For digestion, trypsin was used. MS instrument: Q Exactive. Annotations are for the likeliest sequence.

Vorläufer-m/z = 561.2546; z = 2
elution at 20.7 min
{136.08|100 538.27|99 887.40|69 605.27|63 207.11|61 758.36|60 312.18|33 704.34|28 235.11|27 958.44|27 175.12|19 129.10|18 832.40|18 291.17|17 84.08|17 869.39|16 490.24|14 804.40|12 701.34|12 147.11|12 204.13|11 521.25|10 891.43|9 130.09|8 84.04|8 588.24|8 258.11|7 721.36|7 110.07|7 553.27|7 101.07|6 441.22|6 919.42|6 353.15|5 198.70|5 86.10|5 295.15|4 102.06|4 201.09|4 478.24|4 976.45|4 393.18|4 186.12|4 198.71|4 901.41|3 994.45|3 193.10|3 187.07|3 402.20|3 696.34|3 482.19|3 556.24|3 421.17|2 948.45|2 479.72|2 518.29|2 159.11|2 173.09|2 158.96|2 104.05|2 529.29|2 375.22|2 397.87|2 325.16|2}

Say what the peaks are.
- y1 +R, 175.12
- y2 +H, 312.18
- y3 +E, 441.22
- y4 +P, 538.27
- y5 +Y, 701.34
- y6 +G, 758.36
- y7 +E, 887.40
- y8 +A, 958.44
- y8++, 479.72
- b2 +YA, 235.11
- b4 +EG, 421.17
- y2-NH3, 295.15
- y4-NH3, 521.25
- y7-H2O, 869.39
- a2, 207.11
- a4, 393.18
- AE-CO internal, 173.09
- EG internal, 187.07
- AE internal, 201.09
- AEG internal, 258.11
- immonium E-H2O, 84.04
- immonium E, 102.06
- immonium H, 110.07
- immonium Y, 136.08

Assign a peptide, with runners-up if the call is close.
YAEGYPEHR [99%]
Further peaks fit a co-eluting peptide: RFADDVQSGK (2+, m/z 561.78): y1 147.11, y2 204.13, y3 291.17, b4 490.24, y5 518.29, b5 605.27, b6 704.34, b7 832.40, b8 919.42, b9 976.45